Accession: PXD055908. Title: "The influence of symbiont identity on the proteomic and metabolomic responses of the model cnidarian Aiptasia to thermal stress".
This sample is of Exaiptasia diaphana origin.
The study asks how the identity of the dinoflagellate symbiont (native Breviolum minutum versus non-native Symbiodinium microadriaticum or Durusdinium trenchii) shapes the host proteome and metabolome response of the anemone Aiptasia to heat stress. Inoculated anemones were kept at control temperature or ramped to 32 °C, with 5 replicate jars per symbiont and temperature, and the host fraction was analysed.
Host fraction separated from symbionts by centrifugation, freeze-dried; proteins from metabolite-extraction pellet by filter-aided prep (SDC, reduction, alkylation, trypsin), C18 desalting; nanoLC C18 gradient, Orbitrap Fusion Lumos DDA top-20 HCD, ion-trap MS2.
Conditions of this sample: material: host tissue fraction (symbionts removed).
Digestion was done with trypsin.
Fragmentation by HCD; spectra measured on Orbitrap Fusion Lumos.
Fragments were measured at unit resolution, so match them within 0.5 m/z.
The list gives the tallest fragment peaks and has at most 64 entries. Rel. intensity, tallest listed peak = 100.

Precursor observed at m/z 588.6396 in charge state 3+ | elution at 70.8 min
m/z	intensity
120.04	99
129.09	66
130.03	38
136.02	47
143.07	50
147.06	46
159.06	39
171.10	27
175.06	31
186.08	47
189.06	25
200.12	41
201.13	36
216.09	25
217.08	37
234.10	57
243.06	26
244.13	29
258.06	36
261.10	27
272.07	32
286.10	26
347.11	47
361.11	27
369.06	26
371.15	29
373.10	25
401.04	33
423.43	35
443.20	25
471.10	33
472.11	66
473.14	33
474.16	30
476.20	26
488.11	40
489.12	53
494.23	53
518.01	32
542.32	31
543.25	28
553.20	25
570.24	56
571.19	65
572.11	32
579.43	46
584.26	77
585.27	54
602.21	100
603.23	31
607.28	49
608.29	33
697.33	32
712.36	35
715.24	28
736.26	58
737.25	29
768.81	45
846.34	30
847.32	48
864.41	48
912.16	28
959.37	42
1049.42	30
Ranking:
* QC(cam)EALLGQQELFLSK	near certain, 99%
Modifications: carbamidomethylation on C2
Calculated monoisotopic mass: 1762.8924 Da
Precursor error: +2.6 ppm
Backbone bonds with an ion: 10 of 14
Stretches of unproven order: Q1-A4, G7-Q8
Peak annotations: imm. F 120.04; y(1) 147.06; y(2)-H2O 216.09; y(2) 234.10; a(2) 261.10; y(3) 347.11; b(4)-H2O 471.10; y(4)-H2O 476.20; b(4) 489.12; y(4) 494.23; b(10) 2+ 579.43; b(5) 602.21; b(5) isotope 603.23; y(5) 607.28; b(6) 715.24; y(6) 736.26; y(6) isotope 737.25; y(7) 864.41; y(9) 1049.42